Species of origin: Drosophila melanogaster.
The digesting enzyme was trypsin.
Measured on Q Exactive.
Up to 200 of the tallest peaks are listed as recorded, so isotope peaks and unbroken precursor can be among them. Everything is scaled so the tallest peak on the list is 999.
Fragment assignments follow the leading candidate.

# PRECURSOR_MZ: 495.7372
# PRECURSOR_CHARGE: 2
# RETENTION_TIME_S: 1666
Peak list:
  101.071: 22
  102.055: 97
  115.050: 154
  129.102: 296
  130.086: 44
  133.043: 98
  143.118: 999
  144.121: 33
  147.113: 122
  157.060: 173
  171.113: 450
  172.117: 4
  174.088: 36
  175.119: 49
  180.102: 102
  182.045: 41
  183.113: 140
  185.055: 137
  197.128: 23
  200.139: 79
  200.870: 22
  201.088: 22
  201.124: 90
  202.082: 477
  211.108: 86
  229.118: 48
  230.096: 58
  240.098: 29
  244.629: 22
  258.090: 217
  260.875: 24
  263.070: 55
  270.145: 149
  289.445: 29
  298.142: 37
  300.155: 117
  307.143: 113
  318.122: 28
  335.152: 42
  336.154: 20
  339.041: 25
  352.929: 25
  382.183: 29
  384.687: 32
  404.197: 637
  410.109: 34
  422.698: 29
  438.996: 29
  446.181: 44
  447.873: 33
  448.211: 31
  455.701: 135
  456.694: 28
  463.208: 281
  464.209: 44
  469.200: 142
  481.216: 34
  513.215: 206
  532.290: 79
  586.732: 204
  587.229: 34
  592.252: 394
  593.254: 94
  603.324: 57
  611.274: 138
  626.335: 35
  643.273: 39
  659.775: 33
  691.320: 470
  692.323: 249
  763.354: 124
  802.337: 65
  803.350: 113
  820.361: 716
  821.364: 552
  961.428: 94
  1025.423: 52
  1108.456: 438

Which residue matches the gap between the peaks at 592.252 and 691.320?
Between the peaks lies a gap of 99.068, matching valine (V), for which the residue mass is 99.068.

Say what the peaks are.
101.071	imm. Q
102.055	imm. E
133.043	imm. C(cam)
143.118	a2+
144.121	a2+ iso1
171.113	b2+
172.117	b2+ iso1
175.119	y1+
300.155	b3+
318.122	y2-NH3+
335.152	y2+
336.154	y2+ iso1
446.181	y3-NH3+
463.208	y3+
464.209	y3+ iso1
592.252	y4+
593.254	y4+ iso1
691.320	y5+
692.323	y5+ iso1
820.361	y6+
821.364	y6+ iso1

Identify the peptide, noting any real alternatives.
AVEVEQC[+57.0215]R, probability 0.99
Likely interfering peptide: SNIM[+15.9949]DM[+15.9949]C[+57.0215]AKPC[+57.0215]K/3 at m/z 496.21, with y1+ 147.113, b2+ 202.082, y2+ 307.143, y3+ 404.197, y4+ 532.290, y5+ 603.324, y6+ 763.354, y8+ 1025.423